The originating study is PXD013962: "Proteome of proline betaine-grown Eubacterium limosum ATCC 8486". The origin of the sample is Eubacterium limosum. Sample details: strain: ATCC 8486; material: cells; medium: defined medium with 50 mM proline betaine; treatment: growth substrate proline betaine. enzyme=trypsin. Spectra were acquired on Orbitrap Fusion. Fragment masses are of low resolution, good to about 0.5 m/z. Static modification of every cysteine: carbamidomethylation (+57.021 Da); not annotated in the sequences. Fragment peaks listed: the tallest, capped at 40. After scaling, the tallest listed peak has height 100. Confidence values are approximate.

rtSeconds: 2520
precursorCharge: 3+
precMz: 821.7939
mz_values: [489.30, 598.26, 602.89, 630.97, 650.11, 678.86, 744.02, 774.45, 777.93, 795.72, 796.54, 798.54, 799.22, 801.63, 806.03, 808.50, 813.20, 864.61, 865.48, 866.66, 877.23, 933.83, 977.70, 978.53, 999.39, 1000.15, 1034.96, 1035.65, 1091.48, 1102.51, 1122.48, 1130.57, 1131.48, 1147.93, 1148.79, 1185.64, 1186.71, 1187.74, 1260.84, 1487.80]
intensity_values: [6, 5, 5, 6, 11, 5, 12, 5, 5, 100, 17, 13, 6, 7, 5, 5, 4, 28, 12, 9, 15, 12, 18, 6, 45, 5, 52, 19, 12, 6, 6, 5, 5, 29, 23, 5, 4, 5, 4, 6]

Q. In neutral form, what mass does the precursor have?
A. From (m/z − 1.00728) × 3 we get 2462.360 Da.

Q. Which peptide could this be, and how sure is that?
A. APNIAMLDYLTIGILPAHLLEGK
Conf.: 99%
Other candidates: none in contention

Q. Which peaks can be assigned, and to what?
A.
mz,ion
489.30,y9^2+
598.26,b6
630.97,y12^2+
650.11,b12-H2O^2+
744.02,b14^2+
798.54,y22^3+ or a8
808.50,b8-H2O
864.61,y8
865.48,y8 isotope
877.23,y16^2+
933.83,y17^2+
977.70,y9
978.53,y9 isotope
999.39,y18^2+
1034.96,y19^2+
1091.48,y20^2+
1102.51,b10
1147.93,y11
1148.79,y11 isotope
1185.64,b11-H2O
1187.74,y22-H2O^2+
1260.84,y12

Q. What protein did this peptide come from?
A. ABC transporter substrate-binding protein (PTZ04_09165, A0ABT5UPT2), residues 154 to 176; it is shared, with other genes numbering 1.

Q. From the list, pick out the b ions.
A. b6, b10 and b14.

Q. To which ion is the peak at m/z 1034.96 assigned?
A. m/z 1034.96 is assigned as y19^2+, that is, the last 19 residues (AMLDYLTIGILPAHLLEGK), charge 2+.

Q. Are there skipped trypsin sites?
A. The peptide contains none.